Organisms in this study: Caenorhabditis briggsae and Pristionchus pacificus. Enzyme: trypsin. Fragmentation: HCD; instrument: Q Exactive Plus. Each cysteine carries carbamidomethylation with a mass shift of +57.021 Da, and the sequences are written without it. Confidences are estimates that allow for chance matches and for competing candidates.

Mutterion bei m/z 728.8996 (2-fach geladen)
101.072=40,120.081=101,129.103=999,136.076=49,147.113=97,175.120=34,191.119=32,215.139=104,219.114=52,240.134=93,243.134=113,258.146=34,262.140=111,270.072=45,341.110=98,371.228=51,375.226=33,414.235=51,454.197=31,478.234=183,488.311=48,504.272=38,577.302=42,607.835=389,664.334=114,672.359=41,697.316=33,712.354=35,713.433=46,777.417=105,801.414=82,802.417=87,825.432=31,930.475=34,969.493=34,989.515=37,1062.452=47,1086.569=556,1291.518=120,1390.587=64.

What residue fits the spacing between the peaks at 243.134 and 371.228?
The gap amounts to 128.094; the matching residue is lysine (K) at residue mass 128.095.

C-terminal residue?
K, that is, lysine.

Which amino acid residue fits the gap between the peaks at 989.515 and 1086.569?
The peaks are 97.054 apart, matching proline (P) with residue mass 97.053.

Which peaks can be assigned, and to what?
ion	m/z
y1	147.113
y2	262.140
y3	375.226
y4	488.311
y9	989.515
y10	1086.569
y11²⁺	607.835
y12²⁺	672.359
b2	243.134
b3	371.228
b9	969.493
y1-H2O	129.103
a2	215.139

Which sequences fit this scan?
* LEKPTDVADIIDK (prob. 99%)

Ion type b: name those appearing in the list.
b2, b3 and b9.

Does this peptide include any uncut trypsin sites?
No site was missed.

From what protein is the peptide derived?
Rpn-2 (WBGene00106958, A0A454XI76, Pristionchus pacificus), residues 243 to 255.

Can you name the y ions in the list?
y1, y2, y3, y4, y9, y10, y11 and y12.